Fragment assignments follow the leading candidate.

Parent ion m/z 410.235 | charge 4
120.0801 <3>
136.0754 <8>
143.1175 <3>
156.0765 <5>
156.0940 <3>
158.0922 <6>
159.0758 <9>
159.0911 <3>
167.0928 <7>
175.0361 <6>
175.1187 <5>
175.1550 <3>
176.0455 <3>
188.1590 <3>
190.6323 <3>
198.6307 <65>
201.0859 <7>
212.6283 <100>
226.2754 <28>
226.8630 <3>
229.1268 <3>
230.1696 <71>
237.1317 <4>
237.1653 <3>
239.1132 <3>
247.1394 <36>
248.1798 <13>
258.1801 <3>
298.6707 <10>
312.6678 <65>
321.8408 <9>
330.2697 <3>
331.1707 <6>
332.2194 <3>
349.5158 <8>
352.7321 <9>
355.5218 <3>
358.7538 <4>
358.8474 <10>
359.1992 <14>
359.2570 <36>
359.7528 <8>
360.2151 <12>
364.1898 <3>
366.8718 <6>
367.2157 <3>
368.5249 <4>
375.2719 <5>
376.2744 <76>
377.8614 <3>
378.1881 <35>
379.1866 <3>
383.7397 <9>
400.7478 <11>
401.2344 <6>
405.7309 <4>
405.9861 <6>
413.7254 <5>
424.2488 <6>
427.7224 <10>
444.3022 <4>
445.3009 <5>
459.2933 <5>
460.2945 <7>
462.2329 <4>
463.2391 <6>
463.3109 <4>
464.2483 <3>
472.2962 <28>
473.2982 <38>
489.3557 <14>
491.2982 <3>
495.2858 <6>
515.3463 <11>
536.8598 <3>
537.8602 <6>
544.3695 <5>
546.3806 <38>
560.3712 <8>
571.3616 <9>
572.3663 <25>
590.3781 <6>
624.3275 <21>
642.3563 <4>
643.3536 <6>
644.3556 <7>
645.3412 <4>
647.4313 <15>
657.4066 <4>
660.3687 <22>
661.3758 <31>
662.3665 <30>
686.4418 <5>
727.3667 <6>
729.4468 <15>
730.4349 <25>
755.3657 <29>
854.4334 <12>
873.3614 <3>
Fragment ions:
ion	m/z
y1 +K[TMT6plex]	376.27
y2 +L	489.36
y3 +G	546.38
y4 +T	647.43
b1 +[TMT6plex]-H[Carbamidomethyl]	424.25
b1^2	212.63
b2 +A	495.29
b3 +E	624.33
b3^2	312.67
b4 +M	755.37
b4^2	378.19
b5 +V	854.43
b5^2	427.72
b6^3 +H	331.17
y5-H2O^2	383.74
prec-H2O^4	405.73
tag ion	230.17
Putative IDs:
1. [TMT6plex]-H[Carbamidomethyl]AEMVHTGLK[TMT6plex], probability 0.90
Modified residues: a TMT 6/10/11-plex tag on the N-terminus, carbamidomethylation on H1 and a TMT 6/10/11-plex tag on K10
Elemental formula: C66[13C]8H122N18[15N]2O19S
Cleavages seen: 9 of 9
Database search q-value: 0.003
Protein: Adenylyl cyclase-associated protein 1 (CAP1, Q01518)
Order not fixed by the main ion series: none

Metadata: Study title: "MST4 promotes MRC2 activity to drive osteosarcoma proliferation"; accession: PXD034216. Species of origin: Homo sapiens. The proteins had been digested by trypsin. Setup: Orbitrap Fusion, HCD.